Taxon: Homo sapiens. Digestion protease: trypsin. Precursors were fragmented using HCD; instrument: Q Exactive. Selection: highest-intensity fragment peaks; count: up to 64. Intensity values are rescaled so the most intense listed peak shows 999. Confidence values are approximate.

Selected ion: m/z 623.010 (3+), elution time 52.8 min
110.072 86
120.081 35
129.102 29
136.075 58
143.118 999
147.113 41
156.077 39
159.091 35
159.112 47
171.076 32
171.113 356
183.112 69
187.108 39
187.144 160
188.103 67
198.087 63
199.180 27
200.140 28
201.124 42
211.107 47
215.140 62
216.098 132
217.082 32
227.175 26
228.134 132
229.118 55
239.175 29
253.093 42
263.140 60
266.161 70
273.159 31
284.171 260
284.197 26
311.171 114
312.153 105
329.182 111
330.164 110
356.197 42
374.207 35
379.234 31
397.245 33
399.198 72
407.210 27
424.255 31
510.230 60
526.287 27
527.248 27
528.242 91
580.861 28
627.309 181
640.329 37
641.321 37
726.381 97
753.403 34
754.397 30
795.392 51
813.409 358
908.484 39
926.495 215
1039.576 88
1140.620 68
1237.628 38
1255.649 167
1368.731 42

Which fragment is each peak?
147.11 y1 +K; 284.17 y2 +H; 399.20 y3 +D; 528.24 y4 +E; 627.31 y5 +V; 726.38 y6 +V; 813.41 y7 +S; 407.21 y7^2; 926.50 y8 +L; 1039.58 y9 +L; 1140.62 y10 +T; 1255.65 y11 +D; 1368.73 y12 +I; 171.11 b2 +GI; 284.20 b3 +L; 129.10 y1-H2O; 266.16 y2-H2O; 510.23 y4-H2O; 795.39 y7-H2O; 908.48 y8-H2O; 1237.63 y11-H2O; 143.12 a2; 159.11 internal SV-CO; 183.11 internal LS-H2O; 187.11 internal SV; 187.14 internal TI-CO; 188.10 internal NT-CO; 198.09 internal NT-H2O; 199.18 internal IL-CO; 200.14 internal LN-CO; 201.12 internal LS; 215.14 internal TI; 216.10 internal NT; 217.08 internal DT; 227.18 internal IL; 228.13 internal LN; 229.12 internal ID; 253.09 internal DH; 311.17 internal LNT-H2O; 312.15 internal TID-H2O; 329.18 internal LNT; 330.16 internal TID; 110.07 immonium H

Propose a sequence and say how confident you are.
GILNTIDTLLSVVEDHK
Estimated confidence: 99%

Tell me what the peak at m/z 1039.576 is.
Ion y9 is the peak at m/z 1039.576: the last 9 residues (LLSVVEDHK), charge 1+.

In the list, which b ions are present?
b2 and b3.

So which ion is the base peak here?
That's a2 at m/z 143.118, in other words the first 2 residues (GI), charge 1+, minus CO.